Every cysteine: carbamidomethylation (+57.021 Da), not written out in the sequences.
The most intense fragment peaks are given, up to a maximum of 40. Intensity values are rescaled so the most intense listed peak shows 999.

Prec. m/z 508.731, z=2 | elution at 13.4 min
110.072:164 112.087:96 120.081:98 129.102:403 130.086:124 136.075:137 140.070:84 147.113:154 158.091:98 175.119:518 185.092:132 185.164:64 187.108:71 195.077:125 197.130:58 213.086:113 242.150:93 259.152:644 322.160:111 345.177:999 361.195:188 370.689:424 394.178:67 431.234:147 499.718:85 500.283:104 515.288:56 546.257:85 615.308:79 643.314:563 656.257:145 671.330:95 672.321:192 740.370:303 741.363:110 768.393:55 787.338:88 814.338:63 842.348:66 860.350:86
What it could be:
1. [Gln->pyro-Glu]-QTDGDRWR [0.99]
Mods: cyclisation to pyroglutamate on the N-terminus; Monoisotopic mass: 1015.4472 Da; Explained intensity: 42%; Bond coverage: 4 of 7; Observed mass: 1015.447 Da
Peak assignments:
m/z 345.177: y5^2+
m/z 175.119: y1
m/z 672.321: y5-NH3
m/z 361.195: y2
m/z 656.257: b6
m/z 185.092: a2
m/z 195.077: b2-H2O
m/z 213.086: b2
m/z 158.091: y1-NH3
m/z 112.087: immonium R-NH3
m/z 671.330: y5-H2O
m/z 787.338: y6-NH3
m/z 499.718: prec-H2O^2+
m/z 615.308: y4-NH3
m/z 394.178: y6-NH3^2+
m/z 842.348: b7

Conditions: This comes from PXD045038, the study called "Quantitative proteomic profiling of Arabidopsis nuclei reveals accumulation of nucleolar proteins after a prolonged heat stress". Source organism: Arabidopsis thaliana. Sample conditions: strain: Col-0; material: seedling nuclei; time: 15-day-old seedlings; medium: MS medium with 1% sucrose; extract: nuclear protein extract. The sample was digested using trypsin. Instrument = Q Exactive Plus.